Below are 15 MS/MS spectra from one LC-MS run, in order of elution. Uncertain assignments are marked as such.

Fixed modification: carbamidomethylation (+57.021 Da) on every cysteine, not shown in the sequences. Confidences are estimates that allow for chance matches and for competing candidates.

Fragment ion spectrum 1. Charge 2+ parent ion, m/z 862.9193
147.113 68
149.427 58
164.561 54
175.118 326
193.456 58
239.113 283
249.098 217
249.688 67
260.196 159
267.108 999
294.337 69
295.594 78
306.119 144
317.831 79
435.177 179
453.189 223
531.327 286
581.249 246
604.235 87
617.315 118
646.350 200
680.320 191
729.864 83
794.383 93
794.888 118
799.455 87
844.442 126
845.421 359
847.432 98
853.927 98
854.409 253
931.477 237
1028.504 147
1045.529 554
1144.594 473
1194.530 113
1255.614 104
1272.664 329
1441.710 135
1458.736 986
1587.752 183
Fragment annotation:
| m/z | ion |
|---|---|
| 175.118 | y1 |
| 239.113 | a2 |
| 249.098 | b2-H2O |
| 267.108 | b2 |
| 435.177 | b3-H2O |
| 453.189 | b3 |
| 531.327 | y4 |
| 581.249 | b4 |
| 646.350 | y5 |
| 680.320 | b5 |
| 729.864 | y12++ |
| 794.383 | y13++ |
| 794.888 | y13++ isotope |
| 853.927 | prec-H2O++ |
| 854.409 | prec-NH3++ |
| 931.477 | y8 |
| 1028.504 | y9-NH3 |
| 1045.529 | y9 |
| 1144.594 | y10 |
| 1194.530 | b10 |
| 1255.614 | y11-NH3 |
| 1272.664 | y11 |
| 1441.710 | y12-NH3 |
| 1458.736 | y12 |
| 1587.752 | y13 |
Rank 1: HEWQVNGLDDIKDR [secure]

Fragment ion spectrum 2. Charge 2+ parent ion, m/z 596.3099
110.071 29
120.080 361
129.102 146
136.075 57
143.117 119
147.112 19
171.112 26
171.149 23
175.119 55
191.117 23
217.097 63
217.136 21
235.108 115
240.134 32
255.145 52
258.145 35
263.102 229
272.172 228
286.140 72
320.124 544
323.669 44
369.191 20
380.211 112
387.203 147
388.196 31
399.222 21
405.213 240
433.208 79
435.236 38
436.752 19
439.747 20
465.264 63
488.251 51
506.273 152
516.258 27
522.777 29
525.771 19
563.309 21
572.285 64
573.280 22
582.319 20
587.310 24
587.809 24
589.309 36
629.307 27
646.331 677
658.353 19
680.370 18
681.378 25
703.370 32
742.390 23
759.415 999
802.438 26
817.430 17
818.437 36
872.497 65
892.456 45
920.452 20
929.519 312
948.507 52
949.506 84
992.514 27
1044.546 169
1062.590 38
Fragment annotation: none made
Rank 1: unassigned

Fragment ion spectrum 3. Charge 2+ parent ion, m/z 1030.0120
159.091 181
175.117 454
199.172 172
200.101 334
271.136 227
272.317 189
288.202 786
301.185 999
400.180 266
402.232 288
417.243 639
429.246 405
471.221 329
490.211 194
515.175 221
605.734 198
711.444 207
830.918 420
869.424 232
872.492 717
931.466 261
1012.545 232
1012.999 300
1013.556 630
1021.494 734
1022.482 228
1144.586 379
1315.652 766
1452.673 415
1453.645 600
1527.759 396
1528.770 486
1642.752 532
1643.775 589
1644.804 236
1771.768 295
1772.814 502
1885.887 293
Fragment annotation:
| m/z | ion |
|---|---|
| 175.117 | y1 |
| 200.101 | b2 |
| 271.136 | b3 |
| 288.202 | y2 |
| 400.180 | b4 |
| 417.243 | y3 |
| 471.221 | b5 |
| 872.492 | y7 |
| 1021.494 | prec-NH3++ |
| 1315.652 | y11-NH3 |
| 1527.759 | b14 |
| 1528.770 | b14 isotope |
| 1642.752 | b15 |
Rank 1: AQAEAQQPTFDALRDELR [secure]

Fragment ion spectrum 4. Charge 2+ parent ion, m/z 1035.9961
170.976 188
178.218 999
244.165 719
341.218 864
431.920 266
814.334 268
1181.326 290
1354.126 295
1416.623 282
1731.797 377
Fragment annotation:
| m/z | ion |
|---|---|
| 244.165 | y2 |
| 341.218 | y3 |
Rank 1: SADWVSDWSSRPENIPPK [uncertain]

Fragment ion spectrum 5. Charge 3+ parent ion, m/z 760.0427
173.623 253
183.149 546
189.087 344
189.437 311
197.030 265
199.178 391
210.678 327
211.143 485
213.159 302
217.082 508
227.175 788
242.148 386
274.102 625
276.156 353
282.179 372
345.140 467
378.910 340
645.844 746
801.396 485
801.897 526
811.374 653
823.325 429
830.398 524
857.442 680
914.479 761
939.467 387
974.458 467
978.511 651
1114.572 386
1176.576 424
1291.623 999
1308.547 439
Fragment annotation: none made
Rank 1: none found

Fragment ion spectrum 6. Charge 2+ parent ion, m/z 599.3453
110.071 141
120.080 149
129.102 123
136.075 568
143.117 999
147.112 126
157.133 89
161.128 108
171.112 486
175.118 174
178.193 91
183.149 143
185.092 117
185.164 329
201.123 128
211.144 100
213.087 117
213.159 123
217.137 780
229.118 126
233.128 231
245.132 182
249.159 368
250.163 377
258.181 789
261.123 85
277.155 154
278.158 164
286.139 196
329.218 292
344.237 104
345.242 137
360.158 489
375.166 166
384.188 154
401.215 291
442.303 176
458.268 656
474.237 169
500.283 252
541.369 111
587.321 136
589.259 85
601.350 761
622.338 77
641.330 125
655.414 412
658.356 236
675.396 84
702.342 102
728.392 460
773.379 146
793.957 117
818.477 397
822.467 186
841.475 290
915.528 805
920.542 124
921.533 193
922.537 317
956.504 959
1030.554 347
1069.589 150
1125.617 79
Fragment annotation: none made
Rank 1: not identified

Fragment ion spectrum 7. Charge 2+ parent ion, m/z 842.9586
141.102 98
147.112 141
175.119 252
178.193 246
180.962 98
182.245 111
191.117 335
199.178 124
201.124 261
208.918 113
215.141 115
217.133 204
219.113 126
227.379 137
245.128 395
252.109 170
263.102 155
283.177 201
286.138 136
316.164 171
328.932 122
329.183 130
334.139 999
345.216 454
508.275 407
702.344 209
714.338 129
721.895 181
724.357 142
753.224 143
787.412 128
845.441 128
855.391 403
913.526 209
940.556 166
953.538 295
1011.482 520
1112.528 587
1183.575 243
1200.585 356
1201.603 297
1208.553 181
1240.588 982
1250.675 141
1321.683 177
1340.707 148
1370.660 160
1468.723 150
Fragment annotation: none made
Rank 1: not identified
Several fragments fit a peptide of similar m/z: AFDLGATGVMTDYPTK (2+), giving y1 147.112, b2 219.113, b3 334.139, y3 345.216, y4 508.275, y7 855.391, y9 1011.482, y10 1112.528, y12 1240.588

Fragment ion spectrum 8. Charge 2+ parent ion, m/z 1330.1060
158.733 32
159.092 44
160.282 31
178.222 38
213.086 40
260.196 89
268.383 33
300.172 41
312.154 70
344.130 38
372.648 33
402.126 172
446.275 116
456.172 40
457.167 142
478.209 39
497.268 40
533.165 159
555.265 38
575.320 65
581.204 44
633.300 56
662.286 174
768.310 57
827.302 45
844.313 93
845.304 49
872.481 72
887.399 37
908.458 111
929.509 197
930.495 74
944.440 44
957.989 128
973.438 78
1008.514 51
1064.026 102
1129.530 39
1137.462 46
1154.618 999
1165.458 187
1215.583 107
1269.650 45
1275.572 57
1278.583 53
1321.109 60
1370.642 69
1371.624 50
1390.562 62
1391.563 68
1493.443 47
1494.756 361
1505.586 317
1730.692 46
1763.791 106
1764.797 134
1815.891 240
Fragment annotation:
| m/z | ion |
|---|---|
| 159.092 | imm W |
| 213.086 | internal-PD |
| 260.196 | y2 |
| 300.172 | internal-WL |
| 312.154 | internal-PDV |
| 344.130 | internal-MPD |
| 402.126 | b4 |
| 446.275 | y3 |
| 533.165 | b5 |
| 575.320 | y4 |
| 633.300 | internal-PDVPSH |
| 662.286 | internal-PSHPQD |
| 827.302 | b8-NH3 |
| 844.313 | b8 |
| 872.481 | y7 |
| 908.458 | y16++ |
| 929.509 | y8 |
| 957.989 | y17++ |
| 1064.026 | y19++ |
| 1129.530 | y20++ |
| 1137.462 | a11 |
| 1154.618 | y10 |
| 1165.458 | b11 |
| 1269.650 | y11 |
| 1321.109 | prec-H2O++ |
| 1390.562 | b13 |
| 1391.563 | b13 isotope |
| 1494.756 | y13 |
| 1505.586 | b14 |
| 1730.692 | b16 |
| 1815.891 | y16 |
Rank 1: DDGNMPDVPSHPQDPQGPSLEWLK [secure]

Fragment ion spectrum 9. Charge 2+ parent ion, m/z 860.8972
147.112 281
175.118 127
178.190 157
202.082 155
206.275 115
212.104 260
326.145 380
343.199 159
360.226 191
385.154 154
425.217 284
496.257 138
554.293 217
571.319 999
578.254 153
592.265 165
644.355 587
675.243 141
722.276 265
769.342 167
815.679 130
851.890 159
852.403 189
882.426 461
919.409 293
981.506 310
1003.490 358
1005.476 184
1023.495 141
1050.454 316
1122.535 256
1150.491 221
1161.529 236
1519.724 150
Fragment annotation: none made
Rank 1: no confident match

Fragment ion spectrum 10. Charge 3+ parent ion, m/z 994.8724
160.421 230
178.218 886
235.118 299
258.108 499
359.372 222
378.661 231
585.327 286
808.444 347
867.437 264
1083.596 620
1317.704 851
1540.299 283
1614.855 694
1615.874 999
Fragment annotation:
| m/z | ion |
|---|---|
| 258.108 | b2 |
| 585.327 | internal-PTSTVV |
| 1083.596 | y10 |
| 1317.704 | y12 |
| 1614.855 | y15 |
Rank 1: QEINSPTSTVVVIPSIPHPSLNHGFLAK [uncertain]

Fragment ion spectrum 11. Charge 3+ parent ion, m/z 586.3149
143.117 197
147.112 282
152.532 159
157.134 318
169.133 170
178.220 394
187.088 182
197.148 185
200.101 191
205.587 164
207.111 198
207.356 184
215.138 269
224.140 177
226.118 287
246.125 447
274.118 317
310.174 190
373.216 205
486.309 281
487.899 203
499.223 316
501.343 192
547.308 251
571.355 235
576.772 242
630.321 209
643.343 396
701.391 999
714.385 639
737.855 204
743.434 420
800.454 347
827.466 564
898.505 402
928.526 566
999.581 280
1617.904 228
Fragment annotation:
| m/z | ion |
|---|---|
| 246.125 | a2 |
| 274.118 | b2 |
| 373.216 | y3 |
| 486.309 | y4 |
| 499.223 | b5-H2O |
| 630.321 | b6 |
| 701.391 | y6 |
| 800.454 | y7 |
| 928.526 | y8 |
Rank 1: SWATAIQAQVNTLTPR [probable]

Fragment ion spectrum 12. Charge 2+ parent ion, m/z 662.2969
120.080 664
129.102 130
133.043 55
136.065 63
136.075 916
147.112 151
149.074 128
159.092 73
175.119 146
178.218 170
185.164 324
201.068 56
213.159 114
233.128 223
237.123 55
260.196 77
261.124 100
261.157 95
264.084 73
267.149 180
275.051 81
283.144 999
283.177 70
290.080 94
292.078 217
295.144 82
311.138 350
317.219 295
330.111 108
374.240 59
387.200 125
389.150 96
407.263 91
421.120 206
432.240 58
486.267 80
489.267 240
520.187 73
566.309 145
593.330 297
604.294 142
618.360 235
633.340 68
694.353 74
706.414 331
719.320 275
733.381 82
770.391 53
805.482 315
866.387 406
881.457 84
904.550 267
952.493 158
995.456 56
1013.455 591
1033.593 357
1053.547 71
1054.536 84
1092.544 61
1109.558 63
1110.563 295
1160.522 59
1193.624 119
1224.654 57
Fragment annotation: none made
Rank 1: no peptide assigned
Several fragments fit a peptide of similar m/z: MCEVVLGEFLK (2+), giving y1 147.112, y2 260.196, b2 292.078, y3 407.263, b3 421.120, b4 520.187, y5 593.330, y6 706.414, y7 805.482, y8 904.550, y9 1033.593, y10 1193.624

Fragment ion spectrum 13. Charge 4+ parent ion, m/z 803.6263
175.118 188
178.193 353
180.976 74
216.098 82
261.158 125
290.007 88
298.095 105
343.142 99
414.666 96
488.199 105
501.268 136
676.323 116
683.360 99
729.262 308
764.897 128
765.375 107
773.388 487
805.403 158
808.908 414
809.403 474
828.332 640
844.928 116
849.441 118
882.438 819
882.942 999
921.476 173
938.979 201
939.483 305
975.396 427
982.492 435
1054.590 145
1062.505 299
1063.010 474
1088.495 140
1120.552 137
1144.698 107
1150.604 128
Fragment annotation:
| m/z | ion |
|---|---|
| 175.118 | y1 |
| 261.158 | internal-FL |
| 298.095 | b2 |
| 414.666 | b7++ |
| 488.199 | b8++ |
| 729.262 | b6 |
| 773.388 | y12++ |
| 805.403 | y6 |
| 808.908 | y13++ |
| 809.403 | y13++ isotope |
| 828.332 | b7 |
| 882.438 | y14++ |
| 882.942 | y14++ isotope |
| 938.979 | y15++ |
| 939.483 | y15++ isotope |
| 975.396 | b8 |
| 982.492 | y16++ |
| 1062.505 | y17++ |
| 1063.010 | y17++ isotope |
| 1088.495 | b9 |
Rank 1: CHSDTQVFLCSLFAPVCLDRPIYPCR [probable]

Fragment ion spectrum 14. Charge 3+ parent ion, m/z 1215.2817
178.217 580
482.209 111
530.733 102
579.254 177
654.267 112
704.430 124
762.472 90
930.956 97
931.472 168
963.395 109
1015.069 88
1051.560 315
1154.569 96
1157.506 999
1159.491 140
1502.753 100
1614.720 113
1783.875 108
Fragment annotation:
| m/z | ion |
|---|---|
| 482.209 | y8++ |
| 530.733 | y9++ |
| 579.254 | y10++ |
| 654.267 | y5 |
| 930.956 | y17++ |
| 963.395 | y8 |
| 1157.506 | y10 |
| 1502.753 | b16 |
| 1783.875 | b19 |
Rank 1: TQVLSPATAGSSSSDIAPLPPPVTLVPPPPDTMSCR [uncertain]

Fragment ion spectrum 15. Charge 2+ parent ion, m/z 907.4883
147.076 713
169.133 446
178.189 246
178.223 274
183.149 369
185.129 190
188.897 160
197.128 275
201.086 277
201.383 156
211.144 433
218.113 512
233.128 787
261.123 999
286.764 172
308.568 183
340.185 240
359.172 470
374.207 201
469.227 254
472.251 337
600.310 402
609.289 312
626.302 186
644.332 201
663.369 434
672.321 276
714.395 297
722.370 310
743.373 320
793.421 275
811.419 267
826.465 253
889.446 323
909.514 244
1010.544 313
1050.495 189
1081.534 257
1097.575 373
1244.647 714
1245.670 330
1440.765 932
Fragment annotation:
| m/z | ion |
|---|---|
| 233.128 | a2 |
| 261.123 | b2 |
| 374.207 | b3 |
| 663.369 | y7 |
| 909.514 | y9 |
| 1010.544 | y10 |
| 1097.575 | y11 |
| 1244.647 | y12 |
| 1440.765 | y14 |
Rank 1: YPLPVFSTFVLTGSSAK [probable]

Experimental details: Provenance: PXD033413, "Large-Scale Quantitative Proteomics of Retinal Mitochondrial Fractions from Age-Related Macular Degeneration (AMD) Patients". Organism of origin: Homo sapiens. The sample: material: retinal pigment epithelium, organelle-enriched fraction; clinical group: early AMD (Minnesota Grading System stage 2). Proteins were subjected to digestion with trypsin. Measured on Orbitrap Fusion Lumos.